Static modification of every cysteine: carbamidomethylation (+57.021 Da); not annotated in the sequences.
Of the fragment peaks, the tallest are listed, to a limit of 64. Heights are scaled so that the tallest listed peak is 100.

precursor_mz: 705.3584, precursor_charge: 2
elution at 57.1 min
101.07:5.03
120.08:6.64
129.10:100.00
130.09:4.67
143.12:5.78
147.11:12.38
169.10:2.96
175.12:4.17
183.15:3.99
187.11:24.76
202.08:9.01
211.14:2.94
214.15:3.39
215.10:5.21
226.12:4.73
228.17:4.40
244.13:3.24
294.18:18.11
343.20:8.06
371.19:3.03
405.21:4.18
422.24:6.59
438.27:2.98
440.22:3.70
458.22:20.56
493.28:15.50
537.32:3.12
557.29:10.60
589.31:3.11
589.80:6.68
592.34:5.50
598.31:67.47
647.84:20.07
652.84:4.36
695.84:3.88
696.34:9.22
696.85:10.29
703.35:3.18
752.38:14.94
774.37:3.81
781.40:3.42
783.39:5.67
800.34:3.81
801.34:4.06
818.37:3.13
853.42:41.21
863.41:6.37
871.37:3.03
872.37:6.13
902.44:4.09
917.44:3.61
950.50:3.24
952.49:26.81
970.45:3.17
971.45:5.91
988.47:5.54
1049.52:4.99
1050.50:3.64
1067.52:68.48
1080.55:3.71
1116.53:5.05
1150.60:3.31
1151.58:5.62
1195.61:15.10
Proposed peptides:
1) DVKDVTCVAQFK (99%)
Error: +0.1 ppm
Bonds covered: 11 of 11
Source protein: Isoleucine--tRNA ligase (ileS, A0A6N2TT18)
Interpreted peaks: immonium Q = 101.07; immonium F = 120.08; y1-H2O = 129.10; y1-NH3 = 130.09; y1 = 147.11; a2 = 187.11; b2 = 215.10; internal VK = 228.17; internal KD = 244.13; y2 = 294.18; b3 = 343.20; y3-NH3 = 405.21; y3 = 422.24; b4-H2O = 440.22; b4 = 458.22; y4 = 493.28; b5 = 557.29; y10-H2O(2+) = 589.31; y10-NH3(2+) = 589.80; y5 = 592.34; y10(2+) = 598.31; y11(2+) = 647.84; precursor-NH3(2+) = 696.85; y6 = 752.38; b7-NH3 = 801.34; b7 = 818.37; y7 = 853.42; b8 = 917.44; y8 = 952.49; b9-NH3 = 971.45; b9 = 988.47; y9-NH3 = 1050.50; y9 = 1067.52; b10 = 1116.53; y10 = 1195.61
Another precursor seems to contribute: GAPIVVAGGYGM[Oxidation]GSR (2+), giving y1 = 175.12; b3 = 226.12; b5 = 438.27; y8 = 800.34; y9 = 871.37; y10 = 970.45

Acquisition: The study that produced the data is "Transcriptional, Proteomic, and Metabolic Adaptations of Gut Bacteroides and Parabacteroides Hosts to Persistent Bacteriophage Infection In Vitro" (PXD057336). Digestion enzyme: trypsin. Instrument = Orbitrap Exploris 480; fragmentation = HCD.